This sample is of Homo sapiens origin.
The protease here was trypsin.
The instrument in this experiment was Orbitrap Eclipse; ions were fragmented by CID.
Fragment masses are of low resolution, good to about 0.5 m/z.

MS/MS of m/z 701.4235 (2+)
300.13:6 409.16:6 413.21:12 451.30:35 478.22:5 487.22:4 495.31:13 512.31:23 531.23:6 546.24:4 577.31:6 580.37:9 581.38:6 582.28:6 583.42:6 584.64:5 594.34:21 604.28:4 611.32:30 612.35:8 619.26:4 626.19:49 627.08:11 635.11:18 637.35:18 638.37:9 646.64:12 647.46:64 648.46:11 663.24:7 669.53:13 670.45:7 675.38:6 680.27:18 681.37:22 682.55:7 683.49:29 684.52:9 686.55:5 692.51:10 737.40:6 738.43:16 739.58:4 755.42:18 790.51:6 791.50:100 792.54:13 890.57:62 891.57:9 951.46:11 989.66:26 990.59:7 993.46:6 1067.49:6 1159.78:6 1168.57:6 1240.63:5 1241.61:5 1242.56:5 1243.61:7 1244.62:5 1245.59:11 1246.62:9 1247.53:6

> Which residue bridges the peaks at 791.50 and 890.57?
The peaks are 99.07 apart, matching valine (V) with residue mass 99.07.

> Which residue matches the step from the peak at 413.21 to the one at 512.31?
Between the peaks lies a gap of 99.10, matching valine (V), for which the residue mass is 99.07.

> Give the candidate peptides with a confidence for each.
{"NQGLVVSGPVK[+304.2071]": "confident"}

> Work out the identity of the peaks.
300.13 -> b3+, 413.21 -> b4+, 451.30 -> y1+, 495.31 -> b5-NH3+ or y7++, 512.31 -> b5+, 580.37 -> y9++, 594.34 -> b6-NH3+, 611.32 -> b6+, 612.35 -> b6+ iso1, 647.46 -> y3+, 648.46 -> y3+ iso1, 681.37 -> b7-NH3+, 682.55 -> b7-NH3+ iso1, 686.55 -> y4-H2O+, 692.51 -> parent-H2O++, 737.40 -> b8-H2O+, 738.43 -> b8-NH3+, 739.58 -> b8-NH3+ iso1, 755.42 -> b8+, 791.50 -> y5+, 792.54 -> y5+ iso1, 890.57 -> y6+, 891.57 -> y6+ iso1, 951.46 -> b10+, 989.66 -> y7+, 990.59 -> y7+ iso1, 1159.78 -> y9+